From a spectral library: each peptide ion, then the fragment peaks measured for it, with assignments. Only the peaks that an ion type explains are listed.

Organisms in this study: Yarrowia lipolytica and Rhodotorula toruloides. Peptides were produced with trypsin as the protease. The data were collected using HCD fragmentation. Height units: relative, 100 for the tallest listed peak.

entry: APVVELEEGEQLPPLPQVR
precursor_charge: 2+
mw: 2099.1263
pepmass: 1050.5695
mzs: [175.116, 268.165, 367.233, 425.236, 496.275, 499.297, 609.363, 709.435, 738.407, 806.487, 867.446, 919.571, 1047.629, 1053.508, 1181.570, 1233.694, 1276.636, 1294.655, 1362.729, 1491.772, 1604.867, 1733.892]
intensities: [3, 7, 4, 6, 7, 32, 7, 5, 7, 100, 6, 12, 7, 8, 13, 19, 4, 25, 12, 10, 9, 7]
label: ["y1", "b3", "b4", "internal PVVE", "b5", "y4", "b6", "y6", "b7", "y7", "b8", "y8", "y9", "b10", "b11", "y11", "b12-18", "b12", "y12", "y13", "y14", "y15"]
ID confidence: firm

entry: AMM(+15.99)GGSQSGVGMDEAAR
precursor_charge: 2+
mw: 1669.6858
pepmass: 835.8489
mzs: [175.118, 734.814, 749.319, 905.414, 992.445, 1120.506, 1207.537, 1264.565, 1321.579]
intensities: [16, 33, 75, 76, 58, 26, 37, 25, 100]
label: ["y1", "y15^2", "y7", "y9", "y10", "y11", "y12", "y13", "y14"]
ID confidence: good
Lower-ranked matches: AM(+15.99)MGGSQSGVGMDEAAR, speculative

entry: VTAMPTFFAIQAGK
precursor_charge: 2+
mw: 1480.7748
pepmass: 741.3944
mzs: [120.080, 129.102, 147.112, 171.113, 173.092, 173.128, 183.113, 199.108, 201.123, 204.134, 254.150, 272.160, 275.172, 304.132, 328.165, 346.174, 375.207, 386.206, 403.203, 516.313, 531.293, 540.298, 564.282, 587.353, 605.819, 677.365, 734.418, 881.486, 982.533, 1061.578, 1079.585, 1210.627, 1281.662, 1382.707]
intensities: [2, 1, 1, 1, 2, 4, 10, 2, 6, 2, 49, 12, 2, 2, 2, 1, 4, 1, 4, 2, 1, 21, 3, 4, 6, 3, 6, 6, 6, 3, 100, 7, 14, 2]
label: ["immonium F", "y1-18", "y1", "internal PT-28", "internal TA", "a2", "b2-18", "internal PT", "b2", "y2", "b3-18", "b3", "y3", "internal TAM", "internal PTF-18", "internal PTF", "a4", "y4-17", "b4", "y5", "y10-18^2", "y10^2", "internal PTFFA", "y6", "y11^2", "internal PTFFAI", "y7", "y8", "y9", "y10-18", "y10", "y11", "y12", "y13"]
ID confidence: firm

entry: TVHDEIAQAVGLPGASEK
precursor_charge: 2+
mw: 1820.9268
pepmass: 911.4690
mzs: [110.071, 338.183, 582.252, 588.298, 695.336, 758.399, 766.374, 811.407, 857.469, 894.433, 928.501, 965.472, 1039.527, 1056.564, 1064.530, 1121.554, 1127.596, 1234.631, 1369.749, 1484.760]
intensities: [7, 23, 27, 100, 24, 30, 28, 58, 15, 17, 26, 19, 15, 23, 18, 21, 43, 20, 17, 21]
label: ["immonium H", "b3", "b5", "y6", "b6", "y8", "b7", "y16^2", "y9", "b8", "y10", "b9", "y11-17", "y11", "b10", "b11", "y12", "b12", "y14", "y15"]
ID confidence: firm

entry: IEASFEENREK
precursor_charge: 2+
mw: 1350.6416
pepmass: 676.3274
mzs: [129.101, 130.086, 147.112, 215.138, 243.133, 276.154, 314.170, 401.200, 476.229, 519.746, 555.265, 610.779, 619.786, 658.318, 667.328, 667.821, 786.378, 804.385, 933.435, 951.450, 1038.483, 1091.516, 1092.499, 1109.519, 1205.552, 1220.536, 1238.560]
intensities: [4, 3, 11, 41, 60, 3, 16, 4, 5, 23, 100, 13, 48, 9, 20, 7, 5, 36, 4, 35, 47, 14, 6, 99, 10, 6, 16]
label: ["y1-18", "y1-17", "y1", "a2", "b2", "y2", "b3", "b4", "y7^2", "y8^2", "y9^2", "y10-18^2", "y10^2", "y5-17", "precursor-18^2", "precursor-17^2", "y6-18", "y6", "y7-18", "y7", "y8", "y9-18", "y9-17", "y9", "b10", "y10-18", "y10"]
ID confidence: firm

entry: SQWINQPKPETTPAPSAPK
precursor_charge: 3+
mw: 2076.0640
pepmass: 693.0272
mzs: [129.102, 147.112, 159.091, 169.097, 188.102, 198.087, 199.071, 216.097, 226.155, 227.102, 243.108, 244.165, 272.176, 300.171, 315.203, 334.193, 356.193, 385.152, 402.177, 414.214, 424.220, 499.287, 515.262, 539.280, 542.272, 548.287, 570.324, 612.332, 629.303, 654.344, 660.861, 667.377, 687.352, 715.886, 716.378, 724.890, 740.335, 757.363, 768.424, 773.398, 781.912, 829.942, 838.453, 869.473, 922.487, 922.980, 931.493, 987.009, 998.520, 1077.555, 1095.565, 1223.664, 1320.711]
intensities: [5, 1, 9, 1, 1, 1, 3, 35, 12, 1, 3, 13, 5, 2, 2, 4, 2, 2, 12, 2, 1, 11, 2, 1, 3, 6, 2, 2, 1, 2, 12, 19, 2, 5, 6, 2, 1, 2, 3, 3, 31, 2, 35, 4, 2, 5, 100, 4, 1, 3, 27, 2, 13]
label: ["y1-18", "y1", "immonium W", "internal PA", "a2", "b2-18", "b2-17", "b2", "y2-18", "internal PE", "internal NQ", "y2", "internal WI-28", "internal WI", "y3", "y7^2", "internal INQ", "b3-17", "b3", "internal WIN", "internal PAPSA", "y5", "b4", "y11-18^2", "internal QWIN", "y11^2", "y6", "y12^2", "b5", "internal PKPETT", "y13^2", "y7", "precursor-17^3", "y14-18^2", "y14-17^2", "y14^2", "b6-17", "b6", "y8", "y15-17^2", "y15^2", "y16-17^2", "y16^2", "y9", "y17-18^2", "y17-17^2", "y17^2", "y18-17^2", "y10", "y11-18", "y11", "y12", "y13"]
ID confidence: firm